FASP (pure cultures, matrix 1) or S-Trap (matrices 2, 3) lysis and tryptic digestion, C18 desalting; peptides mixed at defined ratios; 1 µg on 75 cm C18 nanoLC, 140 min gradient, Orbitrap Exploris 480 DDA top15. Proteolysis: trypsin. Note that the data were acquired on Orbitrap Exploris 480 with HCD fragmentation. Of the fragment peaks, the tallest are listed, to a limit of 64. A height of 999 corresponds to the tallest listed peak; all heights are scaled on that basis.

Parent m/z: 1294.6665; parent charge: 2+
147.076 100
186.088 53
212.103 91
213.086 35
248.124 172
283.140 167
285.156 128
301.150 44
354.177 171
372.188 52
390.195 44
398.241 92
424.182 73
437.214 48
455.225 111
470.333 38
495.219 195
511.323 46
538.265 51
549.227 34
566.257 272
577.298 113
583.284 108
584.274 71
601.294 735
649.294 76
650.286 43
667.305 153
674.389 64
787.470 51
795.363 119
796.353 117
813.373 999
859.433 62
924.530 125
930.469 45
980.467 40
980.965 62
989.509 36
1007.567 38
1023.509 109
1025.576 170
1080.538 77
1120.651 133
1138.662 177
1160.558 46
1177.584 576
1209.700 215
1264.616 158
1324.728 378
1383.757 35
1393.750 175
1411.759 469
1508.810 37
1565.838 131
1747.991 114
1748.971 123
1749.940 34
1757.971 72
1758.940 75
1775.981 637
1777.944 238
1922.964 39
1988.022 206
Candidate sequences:
- ANVILYLHTLADSPGPLPDPNAATQ | 99%
Elemental formula: C116H182N30O37 | Monoisotopic mass: 2587.3282 Da | Precursor mass error: -3.8 ppm | Cleavages seen: 19 of 24 | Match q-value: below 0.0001 | Neutral mass: 2587.318 Da | Order not shown by the fragments: A1-N2, P16-L17, P18-D19, P20-N21
Explained peaks: 147.076 y_1+, 186.088 b_2+, 212.103 PN internal, 213.086 PD internal, 248.124 y_2+, 283.140 PNA internal, 285.156 b_3+, 301.150 y_3-H2O+, 354.177 PNAA internal, 372.188 y_4-H2O+, 390.195 y_4+, 398.241 b_4+, 424.182 PDPN internal, 455.225 PNAAT internal, 495.219 PDPNA internal, 511.323 b_5+, 566.257 PDPNAA internal, 577.298 PGPLPD internal, 583.284 y_6-H2O+, 601.294 y_6+, 674.389 b_6+, 787.470 b_7+, 795.363 y_8-H2O+, 796.353 y_8-NH3+, 813.373 y_8+, 924.530 b_8+, 1007.567 b_9-H2O+, 1023.509 y_10+, 1025.576 b_9+, 1080.538 y_11+, 1120.651 b_10-H2O+, 1138.662 b_10+, 1160.558 y_12-NH3+, 1177.584 y_12+, 1209.700 b_11+, 1264.616 y_13+, 1324.728 b_12+, 1383.757 a_13+, 1393.750 b_13-H2O+, 1411.759 b_13+, 1508.810 b_14+, 1565.838 b_15+, 1757.971 b_17-H2O+, 1758.940 b_17-NH3+, 1775.981 b_17+